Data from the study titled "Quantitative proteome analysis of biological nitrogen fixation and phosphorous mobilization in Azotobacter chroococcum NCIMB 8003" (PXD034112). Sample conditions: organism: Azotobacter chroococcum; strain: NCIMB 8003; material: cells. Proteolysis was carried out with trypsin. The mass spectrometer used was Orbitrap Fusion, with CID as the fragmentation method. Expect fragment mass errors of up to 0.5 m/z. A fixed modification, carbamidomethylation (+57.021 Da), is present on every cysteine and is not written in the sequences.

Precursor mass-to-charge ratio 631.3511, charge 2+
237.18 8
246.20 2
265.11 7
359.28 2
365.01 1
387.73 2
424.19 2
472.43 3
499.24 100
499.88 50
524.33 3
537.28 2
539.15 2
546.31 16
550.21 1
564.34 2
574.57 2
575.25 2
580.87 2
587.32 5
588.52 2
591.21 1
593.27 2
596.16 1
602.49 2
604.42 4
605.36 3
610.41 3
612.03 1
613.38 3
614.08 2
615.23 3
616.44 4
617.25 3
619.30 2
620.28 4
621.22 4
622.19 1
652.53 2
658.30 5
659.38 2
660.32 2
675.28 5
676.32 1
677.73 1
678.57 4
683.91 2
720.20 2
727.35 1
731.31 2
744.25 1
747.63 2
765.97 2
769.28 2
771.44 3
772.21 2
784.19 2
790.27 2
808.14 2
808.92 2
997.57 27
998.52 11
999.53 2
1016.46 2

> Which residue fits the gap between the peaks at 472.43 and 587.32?
A difference of 114.89 is observed; it matches aspartate (D), residue mass 115.03.

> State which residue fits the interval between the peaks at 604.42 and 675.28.
Peak-to-peak difference 70.86; matches alanine (A), residue mass 71.04.

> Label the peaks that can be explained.
y4+ at 472.43, y5+ +D at 587.32, y7+ +LA at 771.44, y9+ +PE at 997.57, y9++ at 499.24, y10++ +Y at 580.87, b2+ +TY at 265.11, b5+ +PEL at 604.42, b6+ +A at 675.28, a2+ at 237.18, y5+ iso1 at 588.52, b6+ iso1 at 676.32

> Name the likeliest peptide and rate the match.
TYPELADLLAR - 99%